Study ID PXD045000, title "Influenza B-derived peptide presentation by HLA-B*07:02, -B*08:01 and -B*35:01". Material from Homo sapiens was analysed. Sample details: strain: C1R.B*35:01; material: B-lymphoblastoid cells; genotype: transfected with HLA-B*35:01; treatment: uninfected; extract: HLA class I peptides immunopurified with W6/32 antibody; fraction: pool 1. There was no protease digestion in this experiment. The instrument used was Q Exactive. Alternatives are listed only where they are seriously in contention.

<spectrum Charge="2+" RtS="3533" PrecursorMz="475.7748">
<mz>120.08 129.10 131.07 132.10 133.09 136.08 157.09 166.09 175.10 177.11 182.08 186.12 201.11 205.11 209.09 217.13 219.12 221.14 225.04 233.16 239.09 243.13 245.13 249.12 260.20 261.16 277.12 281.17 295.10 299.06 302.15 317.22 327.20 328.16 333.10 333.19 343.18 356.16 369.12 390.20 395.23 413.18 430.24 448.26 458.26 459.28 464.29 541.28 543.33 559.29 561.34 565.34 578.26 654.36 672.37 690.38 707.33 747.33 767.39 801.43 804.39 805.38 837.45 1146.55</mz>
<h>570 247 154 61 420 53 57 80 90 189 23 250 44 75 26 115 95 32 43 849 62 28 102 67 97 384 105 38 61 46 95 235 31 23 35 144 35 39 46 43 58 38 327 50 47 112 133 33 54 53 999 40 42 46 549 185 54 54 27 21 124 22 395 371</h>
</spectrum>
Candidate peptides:
* IFEPFGKI | 99%
Elemental formula: C48H71N9O11
Theoretical neutral mass: 949.5273 Da
Explained intensity: 58%
Protein's organism: Homo sapiens
Order not shown by the fragments: none
Interpreted peaks: 132.10 -> y1 | 186.12 -> GK internal | 217.13 -> PF-CO internal | 233.16 -> a2 | 245.13 -> PF internal | 249.12 -> FE-CO internal | 260.20 -> y2 | 261.16 -> b2 | 277.12 -> FE internal | 281.17 -> y5++ | 302.15 -> PFG internal | 317.22 -> y3 | 333.19 -> FGK internal | 390.20 -> b3 | 430.24 -> PFGK internal | 464.29 -> y4 | 561.34 -> y5 | 672.37 -> y6-H2O | 690.38 -> y6 | 801.43 -> b7-H2O | 837.45 -> y7